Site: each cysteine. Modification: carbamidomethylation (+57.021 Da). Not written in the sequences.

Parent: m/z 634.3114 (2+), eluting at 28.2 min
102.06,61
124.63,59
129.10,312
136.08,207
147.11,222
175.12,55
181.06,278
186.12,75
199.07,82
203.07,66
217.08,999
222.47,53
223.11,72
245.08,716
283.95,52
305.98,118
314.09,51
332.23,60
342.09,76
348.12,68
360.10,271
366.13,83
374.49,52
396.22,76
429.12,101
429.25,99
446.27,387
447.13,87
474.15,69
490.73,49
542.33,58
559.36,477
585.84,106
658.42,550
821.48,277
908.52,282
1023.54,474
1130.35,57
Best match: DEDSYVINGKK
Confidence: firm, 99%
Explained intensity: 83% | Backbone bonds with an ion: 8 of 10 | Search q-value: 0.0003 | Protein: Acyl-CoA dehydrogenase family member 11 (ACAD11, Q709F0) | Organism: Homo sapiens
Assignments: 102.06 immonium E, 129.10 y1-H2O, 136.08 immonium Y, 147.11 y1, 186.12 int. GK, 203.07 int. DS, 217.08 a2, 245.08 b2, 332.23 y3, 342.09 b3-H2O, 348.12 int. DSY-H2O, 360.10 b3, 366.13 int. DSY, 429.12 b4-H2O, 429.25 y4-NH3, 446.27 y4, 447.13 b4, 542.33 y5-NH3, 559.36 y5, 658.42 y6, 821.48 y7, 908.52 y8, 1023.54 y9

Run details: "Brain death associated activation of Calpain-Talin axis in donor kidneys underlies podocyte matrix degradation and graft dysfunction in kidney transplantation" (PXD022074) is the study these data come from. Taxonomy: Homo sapiens. Proteolytic enzyme: trypsin. Instrument = Q Exactive HF.